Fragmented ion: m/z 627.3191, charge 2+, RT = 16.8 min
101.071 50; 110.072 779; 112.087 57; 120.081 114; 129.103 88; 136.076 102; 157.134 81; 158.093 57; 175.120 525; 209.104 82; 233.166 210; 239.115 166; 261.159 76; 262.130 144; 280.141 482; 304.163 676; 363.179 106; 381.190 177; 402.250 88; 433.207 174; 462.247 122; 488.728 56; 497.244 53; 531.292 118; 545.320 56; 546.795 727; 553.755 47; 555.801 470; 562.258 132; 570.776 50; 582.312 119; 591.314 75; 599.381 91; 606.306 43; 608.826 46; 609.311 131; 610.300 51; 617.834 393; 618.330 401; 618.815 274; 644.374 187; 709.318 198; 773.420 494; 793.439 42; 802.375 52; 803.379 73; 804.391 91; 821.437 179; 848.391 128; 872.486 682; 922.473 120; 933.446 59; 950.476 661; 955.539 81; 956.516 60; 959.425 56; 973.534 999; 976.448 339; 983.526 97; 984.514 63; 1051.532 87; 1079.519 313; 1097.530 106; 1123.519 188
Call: IFQRFEEER
Posterior probability: 99%
Runners-up: none
Mods: none
Bonds covered: 6 of 8
Source protein: Heterodisulfide reductase, C subunit (hdrC, Q729E7)
Protein's organism: Nitratidesulfovibrio vulgaris
Precursor neutral mass: 1252.624 Da
Order not shown by the fragments: Q3-R4, F5-E6
Peak identities: 101.071 -> imm Q | 112.087 -> imm R-NH3 | 120.081 -> imm F | 158.093 -> y1-NH3+ | 175.120 -> y1+ | 233.166 -> a2+ | 261.159 -> b2+ | 304.163 -> y2+ | 433.207 -> y3+ | 488.728 -> y7-NH3++ | 497.244 -> y7++ | 545.320 -> b4+ | 562.258 -> y8-NH3++ | 570.776 -> y8++ | 709.318 -> y5+ | 793.439 -> a6+ | 821.437 -> b6+ | 848.391 -> y6-NH3+ | 933.446 -> b7-NH3+ | 950.476 -> b7+ | 976.448 -> y7-NH3+ | 1051.532 -> a8+ | 1079.519 -> b8+ | 1123.519 -> y8-NH3+
Probably co-isolated: AAHTVEIENLR (2+), giving 280.141 -> b3+ | 381.190 -> b4+ | 402.250 -> y3+ | 531.292 -> y4+ | 644.374 -> y5+ | 773.420 -> y6+ | 872.486 -> y7+ | 973.534 -> y8+

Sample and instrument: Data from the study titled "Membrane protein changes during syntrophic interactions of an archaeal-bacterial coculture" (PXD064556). The study covers Nitratidesulfovibrio vulgaris str. Hildenborough and Methanococcus maripaludis S2. The sample: material: whole cells; medium: CCMA medium, anaerobic, 37 °C; time: stationary phase. Digestion: trypsin. Instrument: Orbitrap Exploris 480, HCD.